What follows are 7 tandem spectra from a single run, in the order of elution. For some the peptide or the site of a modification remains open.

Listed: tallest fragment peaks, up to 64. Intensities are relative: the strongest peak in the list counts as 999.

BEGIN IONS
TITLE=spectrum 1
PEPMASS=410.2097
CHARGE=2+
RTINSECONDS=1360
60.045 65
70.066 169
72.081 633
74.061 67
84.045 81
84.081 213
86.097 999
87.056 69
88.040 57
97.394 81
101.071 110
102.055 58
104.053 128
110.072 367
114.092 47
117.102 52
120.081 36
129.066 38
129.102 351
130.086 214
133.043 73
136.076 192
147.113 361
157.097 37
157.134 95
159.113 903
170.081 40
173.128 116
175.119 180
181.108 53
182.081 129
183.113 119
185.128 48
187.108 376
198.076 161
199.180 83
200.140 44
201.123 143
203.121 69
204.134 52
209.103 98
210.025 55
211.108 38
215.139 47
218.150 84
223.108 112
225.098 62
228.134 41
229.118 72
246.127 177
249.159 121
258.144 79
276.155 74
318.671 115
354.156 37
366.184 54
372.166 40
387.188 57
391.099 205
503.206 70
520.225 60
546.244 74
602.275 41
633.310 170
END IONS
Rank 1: SVIDEEK [0.70]; or something unlisted [0.30]
Precursor neutral mass: 818.405 Da
Identified fragments: {"y1": 147.113, "y2": 276.155, "y4": 520.225, "y5": 633.310, "b2": 187.108, "y1-H2O": 129.102, "y1-NH3": 130.086, "y2-H2O": 258.144, "y3-H2O": 387.188, "a1": 60.045, "a2": 159.113, "internal-ID-CO": 201.123, "internal-ID": 229.118, "immonium V": 72.081, "immonium E-H2O": 84.045, "immonium K-NH3": 84.081, "immonium L/I": 86.097, "immonium D": 88.040, "immonium E": 102.055}

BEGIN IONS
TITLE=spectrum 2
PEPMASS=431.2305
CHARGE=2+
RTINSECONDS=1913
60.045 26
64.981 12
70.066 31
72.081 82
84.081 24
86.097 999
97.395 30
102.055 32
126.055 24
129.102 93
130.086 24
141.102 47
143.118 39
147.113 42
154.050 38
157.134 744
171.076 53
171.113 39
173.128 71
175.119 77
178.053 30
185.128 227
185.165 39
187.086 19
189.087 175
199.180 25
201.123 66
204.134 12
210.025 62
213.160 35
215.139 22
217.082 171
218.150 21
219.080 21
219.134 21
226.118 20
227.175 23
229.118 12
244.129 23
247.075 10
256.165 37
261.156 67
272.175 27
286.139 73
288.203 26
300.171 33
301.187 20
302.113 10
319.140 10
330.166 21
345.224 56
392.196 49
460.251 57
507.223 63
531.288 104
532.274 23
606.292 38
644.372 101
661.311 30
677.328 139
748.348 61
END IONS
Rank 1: AIAVDMNK [0.90]
Chemical formula: C36H64N10O12S
Explained intensity: 62%
Cleavages seen: 6 of 7
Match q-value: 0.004
Precursor neutral mass: 860.446 Da
Identified fragments: {"y1": 147.113, "y2": 261.156, "y3": 392.196, "y4": 507.223, "y5": 606.292, "y6": 677.328, "b2": 185.128, "b3": 256.165, "y1-H2O": 129.102, "y1-NH3": 130.086, "y2-NH3": 244.129, "y6-H2O^2": 330.166, "a2": 157.134, "internal-AV-CO": 143.118, "internal-AV": 171.113, "internal-DM-CO": 219.080, "internal-DM": 247.075, "internal-AVD": 286.139, "immonium V": 72.081, "immonium K-NH3": 84.081, "immonium L/I": 86.097}

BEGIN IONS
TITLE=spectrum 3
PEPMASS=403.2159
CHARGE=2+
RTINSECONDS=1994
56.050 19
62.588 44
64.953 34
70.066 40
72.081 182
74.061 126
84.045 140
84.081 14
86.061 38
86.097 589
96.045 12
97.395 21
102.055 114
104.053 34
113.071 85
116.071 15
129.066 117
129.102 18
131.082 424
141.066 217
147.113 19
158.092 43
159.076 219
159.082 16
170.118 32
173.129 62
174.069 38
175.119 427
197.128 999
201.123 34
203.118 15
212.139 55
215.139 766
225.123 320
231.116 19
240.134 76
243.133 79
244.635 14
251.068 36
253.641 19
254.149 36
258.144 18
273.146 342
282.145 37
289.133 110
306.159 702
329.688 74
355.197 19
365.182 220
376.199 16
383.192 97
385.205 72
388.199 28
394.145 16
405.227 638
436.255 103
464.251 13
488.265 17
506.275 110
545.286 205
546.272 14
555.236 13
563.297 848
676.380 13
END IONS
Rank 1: ELGTVMR [0.95]
Chemical formula: C33H60N10O11S
Explained intensity: 77%
Cleavages seen: 6 of 6
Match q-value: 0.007
Precursor neutral mass: 804.417 Da
Identified fragments: {"y1": 175.119, "y2": 306.159, "y3": 405.227, "y4": 506.275, "y4^2": 253.641, "y5": 563.297, "y6": 676.380, "b2": 243.133, "y1-NH3": 158.092, "y2-NH3": 289.133, "y3-NH3": 388.199, "y4-H2O": 488.265, "y4-H2O^2": 244.635, "y5-H2O": 545.286, "y5-NH3": 546.272, "y5-H2O^2": 273.146, "y6-H2O^2": 329.688, "b2-H2O": 225.123, "b3-H2O": 282.145, "b4-H2O": 383.192, "a1": 102.055, "a2": 215.139, "internal-GT-CO": 131.082, "internal-GT-H2O": 141.066, "internal-GT": 159.076, "internal-TV-CO": 173.129, "internal-TV": 201.123, "internal-VM": 231.116, "internal-GTV-H2O": 240.134, "internal-GTV": 258.144, "immonium V": 72.081, "immonium T": 74.061, "immonium E-H2O": 84.045, "immonium L/I": 86.097, "immonium M": 104.053}

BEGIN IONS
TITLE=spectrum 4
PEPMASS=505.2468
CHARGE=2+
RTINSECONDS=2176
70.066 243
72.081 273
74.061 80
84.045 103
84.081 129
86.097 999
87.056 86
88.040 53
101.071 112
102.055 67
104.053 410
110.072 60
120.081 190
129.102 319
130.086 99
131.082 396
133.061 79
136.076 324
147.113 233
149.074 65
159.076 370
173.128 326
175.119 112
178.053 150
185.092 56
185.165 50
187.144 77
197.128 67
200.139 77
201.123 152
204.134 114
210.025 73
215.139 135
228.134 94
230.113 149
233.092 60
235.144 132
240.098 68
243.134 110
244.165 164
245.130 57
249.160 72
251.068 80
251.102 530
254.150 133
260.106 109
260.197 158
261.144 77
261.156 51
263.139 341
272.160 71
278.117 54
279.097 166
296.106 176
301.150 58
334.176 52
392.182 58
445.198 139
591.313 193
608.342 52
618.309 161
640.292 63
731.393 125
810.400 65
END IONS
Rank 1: DYLSAESPK [0.50]; or something unlisted [0.50]
Precursor neutral mass: 1008.479 Da
Identified fragments: {"y1": 147.113, "y2": 244.165, "y6": 618.309, "y7": 731.393, "b2": 279.097, "b3": 392.182, "y1-H2O": 129.102, "y1-NH3": 130.086, "a1": 88.040, "a2": 251.102, "internal-LSA-H2O": 254.150, "internal-LSA": 272.160, "immonium P": 70.066, "immonium E-H2O": 84.045, "immonium K-NH3": 84.081, "immonium L/I": 86.097, "immonium E": 102.055, "immonium Y": 136.076}

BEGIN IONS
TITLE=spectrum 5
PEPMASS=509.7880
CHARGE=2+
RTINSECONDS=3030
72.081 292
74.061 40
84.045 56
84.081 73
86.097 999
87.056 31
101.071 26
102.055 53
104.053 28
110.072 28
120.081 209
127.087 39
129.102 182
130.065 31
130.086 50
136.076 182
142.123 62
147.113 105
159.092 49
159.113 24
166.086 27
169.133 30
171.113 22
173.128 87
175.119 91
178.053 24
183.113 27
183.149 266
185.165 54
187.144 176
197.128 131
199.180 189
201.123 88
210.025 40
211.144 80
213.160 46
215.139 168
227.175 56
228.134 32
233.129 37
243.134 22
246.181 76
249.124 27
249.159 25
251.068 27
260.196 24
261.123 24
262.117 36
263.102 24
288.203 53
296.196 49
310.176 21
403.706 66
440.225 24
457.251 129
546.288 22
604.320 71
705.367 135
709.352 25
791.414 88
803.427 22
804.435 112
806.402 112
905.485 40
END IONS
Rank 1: ITVTFPGQR [0.95]
Chemical formula: C46H75N13O13
Explained intensity: 54%
Cleavages seen: 6 of 8
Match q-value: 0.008
Precursor neutral mass: 1017.561 Da
Identified fragments: {"y1": 175.119, "y4": 457.251, "y5": 604.320, "y6": 705.367, "y7": 804.435, "y8": 905.485, "b2": 215.139, "y4-NH3": 440.225, "b2-H2O": 197.128, "b3-H2O": 296.196, "a2": 187.144, "internal-TV-CO": 173.128, "internal-TV-H2O": 183.113, "internal-TV": 201.123, "internal-TF": 249.124, "immonium V": 72.081, "immonium T": 74.061, "immonium Q-NH3": 84.045, "immonium L/I": 86.097, "immonium Q": 101.071, "immonium F": 120.081}

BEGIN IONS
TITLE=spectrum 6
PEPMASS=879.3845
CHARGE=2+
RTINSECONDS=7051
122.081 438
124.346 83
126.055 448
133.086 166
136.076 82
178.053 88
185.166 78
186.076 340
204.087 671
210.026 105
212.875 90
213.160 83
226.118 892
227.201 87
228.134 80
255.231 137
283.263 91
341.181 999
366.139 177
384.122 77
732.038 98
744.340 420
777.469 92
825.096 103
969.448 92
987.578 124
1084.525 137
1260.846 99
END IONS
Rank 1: not identified
Precursor neutral mass: 1756.754 Da

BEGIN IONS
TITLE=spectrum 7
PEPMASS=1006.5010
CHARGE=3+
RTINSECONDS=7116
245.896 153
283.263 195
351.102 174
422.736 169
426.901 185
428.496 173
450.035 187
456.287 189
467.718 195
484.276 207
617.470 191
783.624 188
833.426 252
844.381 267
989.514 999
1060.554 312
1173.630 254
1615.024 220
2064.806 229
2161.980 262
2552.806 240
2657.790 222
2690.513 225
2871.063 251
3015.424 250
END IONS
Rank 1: no reliable match
Precursor neutral mass: 3016.481 Da

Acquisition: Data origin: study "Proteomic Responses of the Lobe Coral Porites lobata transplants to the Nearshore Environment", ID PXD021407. The specimen is from Porites lobata. Recorded for this sample: material: coral fragment; extract: host S9 post-mitochondrial protein fraction, tryptic digest. The protease used was trypsin. Instrument: Q Exactive; fragmentation: HCD.